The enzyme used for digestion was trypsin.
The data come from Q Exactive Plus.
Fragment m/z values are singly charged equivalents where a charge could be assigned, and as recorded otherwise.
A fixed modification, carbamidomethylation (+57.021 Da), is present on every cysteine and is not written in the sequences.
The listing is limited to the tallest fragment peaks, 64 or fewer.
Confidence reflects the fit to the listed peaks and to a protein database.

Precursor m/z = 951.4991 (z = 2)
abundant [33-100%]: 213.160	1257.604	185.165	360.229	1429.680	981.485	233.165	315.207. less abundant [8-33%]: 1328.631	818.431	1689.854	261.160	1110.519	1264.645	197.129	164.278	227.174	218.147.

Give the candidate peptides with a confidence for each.
1) VIFITAFEYTQEEIAK | 99%

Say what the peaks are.
- 185.165: a2
- 213.160: b2
- 218.147: y2
- 233.165: IF-CO internal
- 261.160: IF internal
- 360.229: b3
- 818.431: y7
- 981.485: y8
- 1110.519: y9
- 1257.604: y10
- 1328.631: y11
- 1429.680: y12
- 1689.854: y14

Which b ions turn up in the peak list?
b2 and b3.

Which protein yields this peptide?
Putative signal transduction response regulator, receiver domain (NVIE_0132, A0A060HFD6), residues 219 to 234.

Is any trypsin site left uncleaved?
It has none.